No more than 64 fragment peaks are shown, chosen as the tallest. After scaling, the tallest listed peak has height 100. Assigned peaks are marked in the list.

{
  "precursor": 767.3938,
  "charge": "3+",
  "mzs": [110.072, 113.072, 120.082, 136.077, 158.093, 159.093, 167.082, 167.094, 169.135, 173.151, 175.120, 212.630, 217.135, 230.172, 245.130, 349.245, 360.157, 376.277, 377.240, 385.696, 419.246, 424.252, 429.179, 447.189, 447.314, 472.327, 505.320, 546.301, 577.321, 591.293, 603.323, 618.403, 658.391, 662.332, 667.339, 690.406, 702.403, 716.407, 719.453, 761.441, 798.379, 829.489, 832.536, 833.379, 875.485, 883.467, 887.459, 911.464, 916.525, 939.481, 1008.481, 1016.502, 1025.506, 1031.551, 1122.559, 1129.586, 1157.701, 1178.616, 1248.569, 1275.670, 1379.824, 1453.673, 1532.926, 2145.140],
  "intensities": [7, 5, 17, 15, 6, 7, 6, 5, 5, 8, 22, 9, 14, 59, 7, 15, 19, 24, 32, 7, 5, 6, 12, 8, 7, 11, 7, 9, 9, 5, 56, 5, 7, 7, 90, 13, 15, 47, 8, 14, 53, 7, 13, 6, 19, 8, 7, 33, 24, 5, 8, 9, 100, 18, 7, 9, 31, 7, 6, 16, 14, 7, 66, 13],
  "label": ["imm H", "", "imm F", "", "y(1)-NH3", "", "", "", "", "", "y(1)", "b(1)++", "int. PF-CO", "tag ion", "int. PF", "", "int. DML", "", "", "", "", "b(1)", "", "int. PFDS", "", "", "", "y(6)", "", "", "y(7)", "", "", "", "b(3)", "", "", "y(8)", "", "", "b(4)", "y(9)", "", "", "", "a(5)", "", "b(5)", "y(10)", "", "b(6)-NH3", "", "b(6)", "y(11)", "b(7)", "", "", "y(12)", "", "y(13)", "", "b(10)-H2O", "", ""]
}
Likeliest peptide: [+229.1629]-H[+57.0215]QDMLNPFDSLLGGGGLSR [highly likely, 90%]
Modifications: a TMT 6/10/11-plex tag on the N-terminus and carbamidomethylation on H1
Molecular formula: C96[13C]4H159N28[15N]O31S
Mass error: +0.6 ppm
Explained intensity: 59%
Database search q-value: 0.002
Taxon: Cupriavidus necator

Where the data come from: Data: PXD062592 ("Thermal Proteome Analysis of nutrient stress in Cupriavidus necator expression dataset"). Organism: Cupriavidus necator H16. Conditions of this sample: strain: H16; material: cells. Proteolysis was carried out with trypsin. The experiment used Q Exactive as its mass spectrometer. Fragment m/z values are singly charged equivalents where a charge could be assigned, and as recorded otherwise.